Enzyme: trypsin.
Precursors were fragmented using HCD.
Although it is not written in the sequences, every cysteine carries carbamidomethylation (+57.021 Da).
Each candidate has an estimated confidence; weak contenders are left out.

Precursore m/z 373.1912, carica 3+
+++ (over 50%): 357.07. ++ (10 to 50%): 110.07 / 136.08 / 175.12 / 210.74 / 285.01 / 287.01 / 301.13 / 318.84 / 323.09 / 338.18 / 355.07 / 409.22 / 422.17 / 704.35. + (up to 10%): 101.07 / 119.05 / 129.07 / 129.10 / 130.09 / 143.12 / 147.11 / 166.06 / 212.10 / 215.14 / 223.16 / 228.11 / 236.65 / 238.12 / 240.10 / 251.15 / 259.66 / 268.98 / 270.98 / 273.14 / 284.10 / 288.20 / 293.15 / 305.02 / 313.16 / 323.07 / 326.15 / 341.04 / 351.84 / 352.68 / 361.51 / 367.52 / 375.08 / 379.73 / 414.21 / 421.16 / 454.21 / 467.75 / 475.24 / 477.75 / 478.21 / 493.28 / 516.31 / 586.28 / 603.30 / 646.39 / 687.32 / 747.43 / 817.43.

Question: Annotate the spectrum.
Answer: 101.07 -> Imm-Q, 110.07 -> Imm-H, 136.08 -> Imm-Y, 175.12 -> y1, 238.12 -> y3(2+), 273.14 -> a2, 301.13 -> b2, 313.16 -> b5-H2O(2+), 318.84 -> y7(3+), 338.18 -> y2, 352.68 -> y5(2+), 367.52 -> precursor-NH3(3+), 409.22 -> y6(2+), 414.21 -> b3, 475.24 -> y3, 477.75 -> y7(2+), 586.28 -> y4-NH3, 603.30 -> y4, 687.32 -> y5-NH3, 704.35 -> y5, 817.43 -> y6

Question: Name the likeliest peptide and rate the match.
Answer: YHLTQHYR
Confidence: high, 99%